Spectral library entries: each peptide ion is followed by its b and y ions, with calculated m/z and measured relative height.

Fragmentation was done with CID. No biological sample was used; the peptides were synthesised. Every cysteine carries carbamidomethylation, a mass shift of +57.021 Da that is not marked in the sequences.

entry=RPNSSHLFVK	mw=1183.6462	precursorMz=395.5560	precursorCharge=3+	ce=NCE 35
mz,Rel. Int.,Ion
147.113,19,y1
197.128,5,y3(2+)
228.122,2,b4(2+)
246.181,25,y2
254.161,17,b2
322.200,35,y5(2+)
340.167,94,b6(2+)
365.716,14,y6(2+)
368.204,39,b3
455.236,22,b4
466.253,7,y8(2+)
470.243,100,b8(2+)
506.334,67,y4
519.778,41,b9(2+)
542.268,35,b5
643.393,20,y5
679.327,27,b6
792.411,5,b7
931.500,2,y8

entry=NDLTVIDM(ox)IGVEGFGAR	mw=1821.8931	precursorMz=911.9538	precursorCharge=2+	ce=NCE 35
mz,Rel. Int.,Ion
303.178,9,y3
343.161,6,b3
444.209,11,b4
450.246,8,y4
453.246,1,y9(2+)
507.267,41,y5
543.277,10,b5
584.277,1,y11(2+)
636.310,61,y6
640.819,2,y12(2+)
656.361,18,b6
690.353,2,y13(2+)
735.378,21,y7
740.877,7,y14(2+)
771.388,9,b7
792.400,100,y8
797.419,12,y15(2+)
854.932,4,y16(2+)
905.484,12,y9
918.424,3,b8
1031.508,32,b9
1052.519,22,y10
1088.529,13,b10
1167.546,80,y11
1187.598,33,b11
1280.630,93,y12
1316.640,28,b12
1373.662,7,b13
1379.699,27,y13
1480.746,17,y14
1520.730,20,b14
1577.752,3,b15
1593.830,1,y15
1648.789,7,b16

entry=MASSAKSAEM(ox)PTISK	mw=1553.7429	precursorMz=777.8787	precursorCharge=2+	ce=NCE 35
mz,Rel. Int.,Ion
234.145,13,y2
290.117,4,b3
332.160,1,b7(2+)
347.229,8,y3
377.149,3,b4
411.207,1,y7(2+)
432.200,2,b9(2+)
448.186,21,b5
448.277,21,y4
490.242,1,y9(2+)
545.329,65,y5
554.289,13,y10(2+)
576.281,15,b6
589.808,7,y11(2+)
604.768,9,b12(2+)
633.324,9,y12(2+)
661.310,8,b13(2+)
663.313,24,b7
676.840,44,y13(2+)
692.365,51,y6
704.826,6,b14(2+)
712.359,16,y14(2+)
734.350,21,b8
821.407,26,y7
863.393,47,b9
892.444,32,y8
979.477,100,y9
1010.428,51,b10
1107.481,38,b11
1107.571,38,y10
1178.609,13,y11
1208.529,6,b12
1265.641,2,y12
1321.613,35,b13
1352.673,2,y13
1408.645,10,b14
1423.710,1,y14